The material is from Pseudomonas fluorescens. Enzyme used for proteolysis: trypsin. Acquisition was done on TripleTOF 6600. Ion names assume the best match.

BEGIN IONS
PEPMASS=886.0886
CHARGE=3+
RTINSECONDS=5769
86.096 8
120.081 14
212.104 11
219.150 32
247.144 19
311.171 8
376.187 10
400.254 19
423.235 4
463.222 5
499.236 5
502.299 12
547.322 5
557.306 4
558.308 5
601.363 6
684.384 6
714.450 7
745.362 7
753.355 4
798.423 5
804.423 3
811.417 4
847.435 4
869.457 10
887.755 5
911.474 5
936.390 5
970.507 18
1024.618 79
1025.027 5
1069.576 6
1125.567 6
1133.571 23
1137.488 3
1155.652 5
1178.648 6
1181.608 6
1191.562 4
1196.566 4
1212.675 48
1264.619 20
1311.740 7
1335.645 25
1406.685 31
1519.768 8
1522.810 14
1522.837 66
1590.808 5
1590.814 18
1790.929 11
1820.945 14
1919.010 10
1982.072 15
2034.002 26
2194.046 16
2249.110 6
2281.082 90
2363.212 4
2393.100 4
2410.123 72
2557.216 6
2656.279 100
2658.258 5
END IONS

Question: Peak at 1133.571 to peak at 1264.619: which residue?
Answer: The difference is 131.048, which corresponds to methionine (M), residue mass 131.040.

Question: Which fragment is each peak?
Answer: 400.254 is y4, 547.322 is y5, 684.384 is y6, 798.423 is y7, 869.457 is y8, 970.507 is y9, 1133.571 is y10, 1264.619 is y11, 1335.645 is y12, 1406.685 is y13, 1519.768 is y14, 1590.808 is y15, 1790.929 is y17, 1919.010 is y18, 2034.002 is y19, 2194.046 is y20, 2281.082 is y21, 2410.123 is y22, 2557.216 is y23, 247.144 is b2, 376.187 is b3, 463.222 is b4, 1137.488 is b10, 1196.566 is y22-H2O^2, 2393.100 is b22-H2O, 219.150 is a2, 86.096 is immonium L/I, 120.081 is immonium F

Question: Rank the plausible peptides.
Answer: VFESC[Carbamidomethyl]DQSIALAAMYTANHFPGVK
Confidence in the match: very high
Looks chimeric with: VFPNVGMPNVLVGLQGK (2+, m/z 884.99): 502.299 is y5, 557.306 is b5, 601.363 is y6, 714.450 is y7, 1024.618 is y10, 1155.652 is y11, 1212.675 is y12, 1311.740 is y13, 1522.837 is y15